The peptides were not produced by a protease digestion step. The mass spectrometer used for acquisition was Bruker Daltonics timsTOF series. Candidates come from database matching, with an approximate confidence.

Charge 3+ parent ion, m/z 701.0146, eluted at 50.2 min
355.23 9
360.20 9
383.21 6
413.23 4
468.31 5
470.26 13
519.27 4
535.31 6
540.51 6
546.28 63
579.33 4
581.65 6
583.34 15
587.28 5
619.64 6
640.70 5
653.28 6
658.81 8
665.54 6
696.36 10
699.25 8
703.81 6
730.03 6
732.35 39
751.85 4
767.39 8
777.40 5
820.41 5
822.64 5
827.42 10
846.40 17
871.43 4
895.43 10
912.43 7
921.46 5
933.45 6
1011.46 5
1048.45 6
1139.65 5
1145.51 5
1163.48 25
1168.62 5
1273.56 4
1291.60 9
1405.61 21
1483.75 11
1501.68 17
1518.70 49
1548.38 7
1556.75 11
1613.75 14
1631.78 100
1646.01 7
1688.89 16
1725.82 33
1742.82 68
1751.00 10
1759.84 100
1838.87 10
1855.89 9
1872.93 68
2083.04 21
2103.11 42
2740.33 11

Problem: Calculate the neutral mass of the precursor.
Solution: By the relation M = (m/z − 1.00728) × 3, M is 2100.022 Da.

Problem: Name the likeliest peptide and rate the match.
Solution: {"DIIQIINKDDSNWWQGR": "99%"}

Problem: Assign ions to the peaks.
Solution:
- 1631.78: y13
- 1759.84: y14
- 1872.93: y15
- 1742.82: y14-NH3
- 546.28: y4
- 1518.70: y12
- 732.35: y5
- 1163.48: y9
- 1405.61: y11
- 846.40: y6
- 1501.68: y12-NH3
- 583.34: b5
- 1613.75: y13-H2O
- 470.26: b4
- 355.23: IIQ internal
- 1855.89: y15-NH3
- 360.20: y3
- 1048.45: y8
- 587.28: y14 3+
- 468.31: IIQI internal
- 1168.62: b10
- 871.43: b14 2+
- 1273.56: y10-H2O